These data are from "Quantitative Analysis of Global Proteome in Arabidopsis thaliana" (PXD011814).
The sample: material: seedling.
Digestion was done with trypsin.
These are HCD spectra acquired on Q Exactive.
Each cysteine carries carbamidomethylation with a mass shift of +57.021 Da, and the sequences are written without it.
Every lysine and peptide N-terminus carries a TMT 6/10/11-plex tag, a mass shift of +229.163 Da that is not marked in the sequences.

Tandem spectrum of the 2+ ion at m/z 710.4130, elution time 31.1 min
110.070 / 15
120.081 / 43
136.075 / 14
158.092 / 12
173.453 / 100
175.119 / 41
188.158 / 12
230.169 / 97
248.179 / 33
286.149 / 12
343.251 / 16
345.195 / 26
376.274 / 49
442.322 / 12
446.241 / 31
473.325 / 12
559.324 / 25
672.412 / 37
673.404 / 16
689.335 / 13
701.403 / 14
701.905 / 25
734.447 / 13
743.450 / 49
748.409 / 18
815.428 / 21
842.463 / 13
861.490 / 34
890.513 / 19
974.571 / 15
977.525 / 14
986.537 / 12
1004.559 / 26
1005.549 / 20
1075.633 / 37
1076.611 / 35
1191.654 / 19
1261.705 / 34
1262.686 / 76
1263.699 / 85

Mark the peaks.
* 175.119 = y1 +R
* 748.409 = y7
* 861.490 = y8 +L
* 974.571 = y9 +I
* 1075.633 = y10 +T
* 345.195 = b1 +D
* 446.241 = b2 +T
* 559.324 = b3 +I
* 672.412 = b4 +L
* 743.450 = b5 +A
* 890.513 = b6 +F
* 1004.559 = b7 +N
* 158.092 = y1-17
* 286.149 = y3-17
* 986.537 = b7-18
* 701.403 = p-18(2+)
* 701.905 = p-17(2+)
* 120.081 = F immonium
* 230.169 = tag ion

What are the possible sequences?
DTILAFNLAGR (prob. 0.99)

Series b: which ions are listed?
b1, b2, b3, b4, b5, b6 and b7.

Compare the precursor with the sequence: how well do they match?
The m/z should be 710.4115 in theory, so the error is +2.1 ppm.

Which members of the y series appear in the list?
y1, y7, y8, y9 and y10.